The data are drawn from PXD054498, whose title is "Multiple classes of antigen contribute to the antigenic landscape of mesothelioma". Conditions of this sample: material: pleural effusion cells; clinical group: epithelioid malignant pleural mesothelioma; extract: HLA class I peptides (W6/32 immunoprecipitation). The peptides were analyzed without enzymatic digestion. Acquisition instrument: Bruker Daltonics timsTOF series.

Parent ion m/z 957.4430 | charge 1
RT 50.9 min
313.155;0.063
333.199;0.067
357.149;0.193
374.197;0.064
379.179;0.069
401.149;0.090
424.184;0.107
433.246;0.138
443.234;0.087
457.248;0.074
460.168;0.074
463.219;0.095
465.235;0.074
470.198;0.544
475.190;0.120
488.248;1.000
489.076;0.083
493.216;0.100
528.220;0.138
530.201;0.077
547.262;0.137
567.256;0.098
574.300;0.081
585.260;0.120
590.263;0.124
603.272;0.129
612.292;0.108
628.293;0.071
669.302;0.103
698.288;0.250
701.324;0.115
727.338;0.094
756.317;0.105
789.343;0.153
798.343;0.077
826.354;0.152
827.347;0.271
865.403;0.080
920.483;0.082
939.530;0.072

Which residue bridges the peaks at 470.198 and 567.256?
A residue mass of 97.053, that of proline (P), matches the observed gap of 97.058.

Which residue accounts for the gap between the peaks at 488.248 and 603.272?
The observed gap, 115.024, agrees with the residue mass of aspartate (D), 115.027.

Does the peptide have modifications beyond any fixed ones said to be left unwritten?
No reportable modification.

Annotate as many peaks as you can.
488.248 -> y5; 470.198 -> b4; 698.288 -> b6; 357.149 -> internal PMGA; 789.343 -> y7; 826.354 -> b8; 603.272 -> y6; 585.260 -> y6-H2O; 567.256 -> b5; 401.149 -> internal DPMG; 530.201 -> internal WDPM; 798.343 -> a8

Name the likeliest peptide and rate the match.
PAWDPMGAL
Reliability: secure

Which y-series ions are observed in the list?
y5, y6 and y7.

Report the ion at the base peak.
That's y5 at m/z 488.248, in other words the last 5 residues (PMGAL), charge 1+.

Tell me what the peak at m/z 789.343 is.
Peak m/z 789.343 -> y7: the last 7 residues (WDPMGAL), charge 1+.

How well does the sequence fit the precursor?
Since the calculated m/z is 957.4499, the error works out to -7.2 ppm.